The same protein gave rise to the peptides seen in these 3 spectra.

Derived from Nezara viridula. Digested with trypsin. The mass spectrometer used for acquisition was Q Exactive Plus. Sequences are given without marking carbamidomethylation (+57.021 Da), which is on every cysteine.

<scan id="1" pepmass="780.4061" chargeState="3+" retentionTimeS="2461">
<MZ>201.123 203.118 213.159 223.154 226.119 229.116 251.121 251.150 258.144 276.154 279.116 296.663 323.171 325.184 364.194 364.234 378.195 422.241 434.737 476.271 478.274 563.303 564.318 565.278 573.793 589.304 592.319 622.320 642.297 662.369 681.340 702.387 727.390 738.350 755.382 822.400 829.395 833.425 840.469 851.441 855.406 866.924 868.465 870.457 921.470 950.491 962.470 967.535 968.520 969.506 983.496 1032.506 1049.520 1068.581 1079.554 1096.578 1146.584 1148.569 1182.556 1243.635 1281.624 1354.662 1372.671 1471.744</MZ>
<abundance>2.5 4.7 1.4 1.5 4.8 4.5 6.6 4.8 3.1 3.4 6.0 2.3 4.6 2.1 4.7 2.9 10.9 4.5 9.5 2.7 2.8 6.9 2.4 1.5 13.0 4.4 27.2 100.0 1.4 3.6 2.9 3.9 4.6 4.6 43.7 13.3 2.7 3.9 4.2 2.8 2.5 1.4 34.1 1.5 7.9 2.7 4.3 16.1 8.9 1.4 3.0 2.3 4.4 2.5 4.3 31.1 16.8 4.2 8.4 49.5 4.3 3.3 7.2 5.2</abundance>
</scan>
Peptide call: HLINNYIVEPPQVCVSSLEK
Conf.: 0.99
Peak labels: int SL (201.123) | int IV (213.159) | a2 (223.154) | int PQ (226.119) | int VE (229.116) | b2 (251.150) | y2-H2O (258.144) | y2 (276.154) | b5++ (296.663) | int PPQ (323.171) | int PQV (325.184) | b3 (364.234) | b6++ (378.195) | int PPQV (422.241) | b7++ (434.737) | y4 (476.271) | b4 (478.274) | y5 (563.303) | y10-NH3++ (565.278) | y10++ (573.793) | b5 (592.319) | y11++ (622.320) | y6 (662.369) | int PPQVCV (681.340) | a6 (727.390) | b6-NH3 (738.350) | b6 (755.382) | y7 (822.400) | a7 (840.469) | b7-NH3 (851.441) | b7 (868.465) | y8 (921.470) | b8 (967.535) | y9-NH3 (1032.506) | y9 (1049.520) | a9 (1068.581) | b9-NH3 (1079.554) | b9 (1096.578) | y10 (1146.584) | y11 (1243.635) | y12-H2O (1354.662) | y12 (1372.671) | y13 (1471.744)

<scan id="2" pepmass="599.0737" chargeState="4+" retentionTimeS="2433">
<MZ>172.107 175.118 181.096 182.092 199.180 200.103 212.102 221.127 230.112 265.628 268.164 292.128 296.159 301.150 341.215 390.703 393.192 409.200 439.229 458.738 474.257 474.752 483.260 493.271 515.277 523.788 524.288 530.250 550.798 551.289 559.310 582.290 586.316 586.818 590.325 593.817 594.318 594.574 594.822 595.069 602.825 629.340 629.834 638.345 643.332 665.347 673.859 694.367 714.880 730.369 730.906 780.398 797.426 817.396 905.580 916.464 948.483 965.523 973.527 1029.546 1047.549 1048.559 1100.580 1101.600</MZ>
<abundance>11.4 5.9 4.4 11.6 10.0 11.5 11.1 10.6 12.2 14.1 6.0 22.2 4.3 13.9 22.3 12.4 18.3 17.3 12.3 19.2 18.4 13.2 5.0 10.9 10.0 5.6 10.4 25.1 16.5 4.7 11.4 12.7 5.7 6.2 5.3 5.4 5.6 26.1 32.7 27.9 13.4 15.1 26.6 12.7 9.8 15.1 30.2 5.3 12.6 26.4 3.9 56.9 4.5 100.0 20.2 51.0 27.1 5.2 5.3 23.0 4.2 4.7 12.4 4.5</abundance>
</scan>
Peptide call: QAIVDRNPAVASAALVSSLHMSR
Conf.: 0.99
Peak labels: a2 (172.107) | y1 (175.118) | b2-H2O (182.092) | b2 (200.103) | int NP (212.102) | int ASA (230.112) | y4++ (265.628) | int PAV (268.164) | b3-NH3 (296.159) | int ASAA (301.150) | b7-NH3++ (390.703) | y3 (393.192) | y7++ (409.200) | b8-NH3++ (439.229) | y8++ (458.738) | b9-H2O++ (474.257) | b9-NH3++ (474.752) | b9++ (483.260) | y9++ (515.277) | b10-H2O++ (523.788) | b10-NH3++ (524.288) | y4 (530.250) | y10++ (550.798) | b11-H2O++ (559.310) | y11++ (586.316) | y11++ 13C (586.818) | prec-H2O++++ (594.574) | prec-NH3++++ (594.822) | prec-NH3++++ 13C (595.069) | b12-H2O++ (602.825) | y12++ (629.834) | b13-H2O++ (638.345) | y5 (643.332) | y13++ (665.347) | b14-H2O++ (673.859) | y20+++ (694.367) | y14++ (714.880) | y6 (730.369) | b7-NH3 (780.398) | b7 (797.426) | y7 (817.396) | y8 (916.464) | b9-NH3 (948.483) | b9 (965.523) | y9 (1029.546) | b10-NH3 (1047.549) | b10-NH3 13C (1048.559) | y10 (1100.580)

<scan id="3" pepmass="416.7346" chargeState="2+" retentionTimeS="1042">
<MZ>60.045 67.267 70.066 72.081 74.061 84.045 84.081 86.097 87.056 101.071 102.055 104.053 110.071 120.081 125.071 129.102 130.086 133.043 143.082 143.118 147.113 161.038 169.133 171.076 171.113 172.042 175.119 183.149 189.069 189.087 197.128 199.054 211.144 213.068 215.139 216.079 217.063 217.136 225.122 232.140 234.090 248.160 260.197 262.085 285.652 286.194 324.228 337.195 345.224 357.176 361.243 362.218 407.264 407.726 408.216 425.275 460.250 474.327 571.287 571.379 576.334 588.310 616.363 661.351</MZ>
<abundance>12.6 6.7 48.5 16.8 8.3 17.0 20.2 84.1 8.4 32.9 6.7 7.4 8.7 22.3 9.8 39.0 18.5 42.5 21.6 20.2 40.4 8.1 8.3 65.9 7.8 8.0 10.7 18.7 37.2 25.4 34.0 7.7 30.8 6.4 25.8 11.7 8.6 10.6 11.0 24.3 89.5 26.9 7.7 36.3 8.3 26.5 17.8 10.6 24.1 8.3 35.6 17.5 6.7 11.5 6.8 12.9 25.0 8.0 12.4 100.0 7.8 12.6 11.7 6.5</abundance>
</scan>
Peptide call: CTPILTK
Conf.: 0.99
Peak labels: imm. P (70.066) | imm. T (74.061) | imm. K-NH3 (84.081) | imm. L/I (86.097) | y1-H2O (129.102) | y1-NH3 (130.086) | a1 (133.043) | y1 (147.113) | int PI-CO (183.149) | int LT-H2O (197.128) | int PI (211.144) | int LT (215.139) | a2 (234.090) | y2 (248.160) | b2 (262.085) | y5++ (286.194) | int PIL (324.228) | y3 (361.243) | prec-H2O++ (407.726) | prec-NH3++ (408.216) | int TPIL (425.275) | y4 (474.327) | y5 (571.379)

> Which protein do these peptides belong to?
Coatomer subunit gamma (NEZAVI_LOCUS12748, A0A9P0HLX3).

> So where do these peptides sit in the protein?
CTPILTK (42-48), QAIVDRNPAVASAALVSSLHMSR (144-166), HLINNYIVEPPQVCVSSLEK (541-560).

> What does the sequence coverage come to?
50 of its 878 residues (6%).